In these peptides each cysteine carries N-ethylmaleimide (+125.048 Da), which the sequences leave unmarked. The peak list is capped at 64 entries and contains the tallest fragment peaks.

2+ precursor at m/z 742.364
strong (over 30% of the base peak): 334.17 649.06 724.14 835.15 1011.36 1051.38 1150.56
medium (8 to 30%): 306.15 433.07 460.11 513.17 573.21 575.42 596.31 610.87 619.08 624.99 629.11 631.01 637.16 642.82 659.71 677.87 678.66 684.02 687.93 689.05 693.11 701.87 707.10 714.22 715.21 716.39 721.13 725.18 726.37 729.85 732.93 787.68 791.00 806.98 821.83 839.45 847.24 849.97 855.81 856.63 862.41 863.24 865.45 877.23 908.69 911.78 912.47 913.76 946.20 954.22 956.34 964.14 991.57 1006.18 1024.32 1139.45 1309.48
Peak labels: a2+ at 306.15, b2+ at 334.17, b3+ at 433.07, y4+ at 460.11, y5+ at 573.21, b5-H2O+ at 631.01, b5+ at 649.06, y7+ at 835.15, y8+ at 964.14, b8+ at 1024.32, y9+ at 1051.38, b9+ at 1139.45, y10+ at 1150.56, b11+ at 1309.48
Leading candidate: FWVSEFDIDGIR
Reliability: 99%
Mods: none; Molecular formula: C70H98N16O20; Monoisotopic mass: 1482.7143 Da; Share of listed intensity explained: 42%; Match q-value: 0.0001; Residues the ladder does not order: F1-W2, F6-D7, G10-I11

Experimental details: Digestion: trypsin. Fragmentation: CID; instrument: Orbitrap Fusion Lumos. Expect fragment mass errors of up to 0.5 m/z.